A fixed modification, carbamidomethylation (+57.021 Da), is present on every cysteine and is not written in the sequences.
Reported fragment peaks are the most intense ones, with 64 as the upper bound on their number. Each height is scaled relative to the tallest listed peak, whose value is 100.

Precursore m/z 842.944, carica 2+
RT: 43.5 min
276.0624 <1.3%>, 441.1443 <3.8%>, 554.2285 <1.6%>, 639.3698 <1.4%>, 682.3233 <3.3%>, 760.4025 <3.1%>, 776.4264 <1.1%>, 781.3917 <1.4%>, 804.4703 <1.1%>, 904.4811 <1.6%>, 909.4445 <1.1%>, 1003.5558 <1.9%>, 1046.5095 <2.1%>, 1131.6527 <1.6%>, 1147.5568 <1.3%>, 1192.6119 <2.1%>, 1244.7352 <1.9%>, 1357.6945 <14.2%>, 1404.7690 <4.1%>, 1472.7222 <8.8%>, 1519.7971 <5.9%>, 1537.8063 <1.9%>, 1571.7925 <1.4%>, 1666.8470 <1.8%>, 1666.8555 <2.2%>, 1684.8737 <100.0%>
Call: LVDPLTHQVKICDF
Assignment confidence: uncertain, 50%
Next best: LVDPLTHQVKLCDF (uncertain, 50%)
The sequence fits with Ile and with Leu.
Neutral mass: 1683.873 Da
Peak labels, assuming the first:
- precursor, 1684.8737
- y11, 1357.6945
- y12, 1472.7222
- b13, 1519.7971
- b12, 1404.7690
- y3, 441.1443
- y5, 682.3233
- b13^2, 760.4025
- y8, 1046.5095
- b11, 1244.7352
- b9, 1003.5558
- b10, 1131.6527
- y4, 554.2285
- b8, 904.4811
- b6, 639.3698
- y13, 1571.7925
- y6, 781.3917
- y9, 1147.5568
- y7, 909.4445
- b7, 776.4264

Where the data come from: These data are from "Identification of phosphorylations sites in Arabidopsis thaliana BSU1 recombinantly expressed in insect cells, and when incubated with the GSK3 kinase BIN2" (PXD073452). The sample originates from Arabidopsis thaliana. The proteins were cleaved with chymotrypsin.